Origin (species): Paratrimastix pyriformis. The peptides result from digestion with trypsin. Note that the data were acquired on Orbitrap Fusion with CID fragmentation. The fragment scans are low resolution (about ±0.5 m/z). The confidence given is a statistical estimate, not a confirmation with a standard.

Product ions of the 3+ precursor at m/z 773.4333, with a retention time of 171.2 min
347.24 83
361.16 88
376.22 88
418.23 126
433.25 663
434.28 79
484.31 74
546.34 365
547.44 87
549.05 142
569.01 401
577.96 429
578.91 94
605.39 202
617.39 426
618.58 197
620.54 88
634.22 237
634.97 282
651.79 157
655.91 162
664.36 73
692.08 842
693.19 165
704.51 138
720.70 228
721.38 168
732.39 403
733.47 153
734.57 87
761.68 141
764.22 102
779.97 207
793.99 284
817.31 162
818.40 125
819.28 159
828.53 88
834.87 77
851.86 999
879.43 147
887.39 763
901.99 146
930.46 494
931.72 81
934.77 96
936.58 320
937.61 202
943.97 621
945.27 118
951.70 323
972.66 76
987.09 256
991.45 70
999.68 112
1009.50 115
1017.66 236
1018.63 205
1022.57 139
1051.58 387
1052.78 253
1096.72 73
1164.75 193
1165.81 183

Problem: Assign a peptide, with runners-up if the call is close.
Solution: {"[+229.1629]-TLMELLSHLDGFDALGK[+229.1629]": "99%"}

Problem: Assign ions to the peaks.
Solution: 376.22 y1, 433.25 y2, 546.34 y3, 617.39 y4, 732.39 y5, 879.43 y6, 936.58 y7, 1051.58 y8, 1164.75 y9, 651.79 y10++, 930.46 b6, 1017.66 b7, 577.96 b8++, 692.08 b10++, 720.70 b11++, 793.99 b12++, 851.86 b13++, 887.39 b14++, 943.97 b15++, 569.01 b8-H2O++, 434.28 y2 isotope, 547.44 y3 isotope, 618.58 y4 isotope, 733.47 y5 isotope, 937.61 y7 isotope, 1052.78 y8 isotope